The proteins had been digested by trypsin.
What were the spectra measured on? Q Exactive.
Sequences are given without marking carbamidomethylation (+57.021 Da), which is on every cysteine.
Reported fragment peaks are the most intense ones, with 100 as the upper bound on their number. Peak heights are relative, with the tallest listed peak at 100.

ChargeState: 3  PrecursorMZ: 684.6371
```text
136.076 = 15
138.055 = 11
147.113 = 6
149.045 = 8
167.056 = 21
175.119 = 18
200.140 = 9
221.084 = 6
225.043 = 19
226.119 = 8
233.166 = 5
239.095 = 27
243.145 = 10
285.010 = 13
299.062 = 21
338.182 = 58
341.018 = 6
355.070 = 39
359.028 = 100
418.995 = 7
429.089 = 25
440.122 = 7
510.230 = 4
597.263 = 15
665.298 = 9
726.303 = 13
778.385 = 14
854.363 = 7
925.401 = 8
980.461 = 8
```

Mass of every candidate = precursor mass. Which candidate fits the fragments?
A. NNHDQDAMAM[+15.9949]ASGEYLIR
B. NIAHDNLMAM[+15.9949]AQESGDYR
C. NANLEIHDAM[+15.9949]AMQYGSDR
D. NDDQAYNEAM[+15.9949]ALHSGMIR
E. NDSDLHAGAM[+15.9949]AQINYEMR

Result: B, NIAHDNLMAM[+15.9949]AQESGDYR. In terms of matched b and y ions, the counts are 1 for A, 10 for B, 2 for C, 1 for D and 1 for E.

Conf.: good
Also possible: NIAHDNLM[+15.9949]AMAQESGDYR (speculative)
Ions assigned for the leading candidate:
| m/z | ion |
|---|---|
| 338.182 | y2 |
| 175.119 | y1 |
| 136.076 | imm(Y) |
| 597.263 | y5 |
| 778.385 | b7 |
| 726.303 | y6 |
| 665.298 | b6 |
| 200.140 | a2 |
| 925.401 | y8 |
| 980.461 | b9 |
| 854.363 | y7 |
| 510.230 | y4 |